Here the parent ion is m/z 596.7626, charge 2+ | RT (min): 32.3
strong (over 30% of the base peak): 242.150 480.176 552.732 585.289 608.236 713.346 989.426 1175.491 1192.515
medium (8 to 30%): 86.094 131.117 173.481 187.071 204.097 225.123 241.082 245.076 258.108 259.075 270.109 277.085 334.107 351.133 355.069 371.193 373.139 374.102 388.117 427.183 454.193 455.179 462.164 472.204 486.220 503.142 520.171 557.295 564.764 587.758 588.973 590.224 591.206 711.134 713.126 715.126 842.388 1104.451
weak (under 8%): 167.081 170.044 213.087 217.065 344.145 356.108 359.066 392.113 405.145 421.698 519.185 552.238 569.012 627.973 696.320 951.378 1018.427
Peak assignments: 204.097 is y2 +NA, 351.133 is y3 +M(ox), 480.176 is y4 +E, 608.236 is y5 +Q, 951.378 is y8 +EDV, 242.150 is b2 +LQ, 371.193 is b3 +E, 486.220 is b4 +D, 585.289 is b5 +V, 713.346 is b6 +Q, 842.388 is b7 +E, 989.426 is b8 +M(ox), 187.071 is y2-NH3, 334.107 is y3-NH3, 462.164 is y4-H2O, 590.224 is y5-H2O, 591.206 is y5-NH3, 225.123 is b2-NH3, 696.320 is b6-NH3, 557.295 is a5, 564.764 is prec-CH4SO++, 587.758 is prec-H2O++, 1192.515 is prec, 245.076 is int ED, 258.108 is int QE, 259.075 is int EM(ox)-H2O, 277.085 is int EM(ox), 344.145 is int EDV, 373.139 is int QED, 405.145 is int QEM(ox), 472.204 is int QEDV, 519.185 is int QEM(ox)N, 86.094 is imm. L/I
Candidates:
  LQEDVQEM(ox)NA: 0.99
Elemental formula: C47H77N13O21S; Intensity explained: 66%; Bond coverage: 7 of 9; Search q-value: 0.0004; Neutral mass: 1191.511 Da; Residues whose order the peaks leave open: L1-Q2, N9-A10

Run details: The sample was obtained from Homo sapiens. Conditions of this sample: run type: fraction series; strain: SK-N-MC expressing HLA-A*02:01; material: cells; health: Ewing sarcoma; treatment: untreated; extract: HLA class I peptides (bb7.2 immunoprecipitation); fraction: 2. Prep note: protease digestion skipped. Run on Orbitrap Fusion.